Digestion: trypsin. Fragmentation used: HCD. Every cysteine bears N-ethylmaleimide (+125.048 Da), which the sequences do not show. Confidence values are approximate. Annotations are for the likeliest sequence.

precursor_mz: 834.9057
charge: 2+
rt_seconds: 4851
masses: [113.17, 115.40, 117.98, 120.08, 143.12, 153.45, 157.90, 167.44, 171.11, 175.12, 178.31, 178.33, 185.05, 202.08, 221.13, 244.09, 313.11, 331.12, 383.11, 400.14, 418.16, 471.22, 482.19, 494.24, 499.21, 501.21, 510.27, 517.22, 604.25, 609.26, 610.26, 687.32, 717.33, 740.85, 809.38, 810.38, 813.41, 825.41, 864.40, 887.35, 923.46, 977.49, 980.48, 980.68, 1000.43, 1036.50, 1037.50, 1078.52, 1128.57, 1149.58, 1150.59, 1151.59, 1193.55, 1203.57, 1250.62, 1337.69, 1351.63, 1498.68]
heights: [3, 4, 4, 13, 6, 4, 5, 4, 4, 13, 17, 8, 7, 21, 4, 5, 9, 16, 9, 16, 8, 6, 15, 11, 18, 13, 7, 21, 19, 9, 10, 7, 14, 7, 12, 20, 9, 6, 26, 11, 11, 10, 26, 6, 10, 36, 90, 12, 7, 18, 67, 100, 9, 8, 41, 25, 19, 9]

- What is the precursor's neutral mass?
  1667.797 Da; that is (m/z − 1.00728) times 2.

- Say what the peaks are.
  y(7) at 864.40; y(4) at 517.22; y(5) at 604.25; y(12) at 1351.63; y(6) at 717.33; Imm-F at 120.08; y(1) at 175.12; y(9) at 1078.52; y(8) at 977.49; y(13) at 1498.68; y(10) at 1193.55; y(13)-H2O 2+ at 740.85; a(2) at 143.12; b(2) at 171.11

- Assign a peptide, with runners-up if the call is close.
  1. AVFTGDTLFISGCGR 99%
Probable second peptide in the scan: SNESVLGGLTVDFGDR (2+), giving b(2) at 202.08; b(3) at 331.12; b(4) at 418.16; y(4) at 494.24; y(5) at 609.26; y(7) at 809.38; y(10) at 1036.50; y(11) at 1149.58